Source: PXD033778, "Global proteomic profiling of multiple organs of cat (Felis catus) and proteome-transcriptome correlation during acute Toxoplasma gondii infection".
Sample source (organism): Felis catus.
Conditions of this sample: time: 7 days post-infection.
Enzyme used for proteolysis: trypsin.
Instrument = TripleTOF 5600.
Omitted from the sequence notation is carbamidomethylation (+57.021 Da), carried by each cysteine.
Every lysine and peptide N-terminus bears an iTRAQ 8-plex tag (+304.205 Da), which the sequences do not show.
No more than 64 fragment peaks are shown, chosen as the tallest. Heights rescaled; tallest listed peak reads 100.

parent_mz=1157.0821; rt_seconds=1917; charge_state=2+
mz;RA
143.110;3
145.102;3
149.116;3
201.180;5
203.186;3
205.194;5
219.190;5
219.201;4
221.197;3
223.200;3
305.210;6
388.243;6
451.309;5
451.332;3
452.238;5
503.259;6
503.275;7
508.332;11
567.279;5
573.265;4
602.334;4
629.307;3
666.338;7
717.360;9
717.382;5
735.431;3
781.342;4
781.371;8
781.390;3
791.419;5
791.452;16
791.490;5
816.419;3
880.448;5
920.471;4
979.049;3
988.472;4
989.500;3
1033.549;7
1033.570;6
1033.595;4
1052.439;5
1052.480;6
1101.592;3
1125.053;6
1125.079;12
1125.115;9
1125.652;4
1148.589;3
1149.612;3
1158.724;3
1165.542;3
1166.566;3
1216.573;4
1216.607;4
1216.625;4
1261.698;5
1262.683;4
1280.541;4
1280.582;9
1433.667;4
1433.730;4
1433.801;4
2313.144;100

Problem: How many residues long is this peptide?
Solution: Length: 16 residues.

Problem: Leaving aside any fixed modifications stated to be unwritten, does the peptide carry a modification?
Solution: Yes - oxidation on M1.

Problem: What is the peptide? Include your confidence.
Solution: M(ox)DVDVGDIDIEGPEGK 99%

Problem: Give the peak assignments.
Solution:
451.309 y1
508.332 y2
791.452 y5
1033.595 y7
1148.589 y8
1261.698 y9
1433.730 y11
717.382 y11++
452.238 b1
567.279 b2
666.338 b3
781.371 b4
880.448 b5
1052.480 b7
1165.542 b8
1280.582 b9
503.275 b2-CH4SO
1125.079 precursor-CH4SO++
305.210 intact tag

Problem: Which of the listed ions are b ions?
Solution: b1, b2, b3, b4, b5, b7, b8 and b9.

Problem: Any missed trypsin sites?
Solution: Zero.

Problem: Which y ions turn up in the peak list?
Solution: y1, y2, y5, y7, y8, y9 and y11.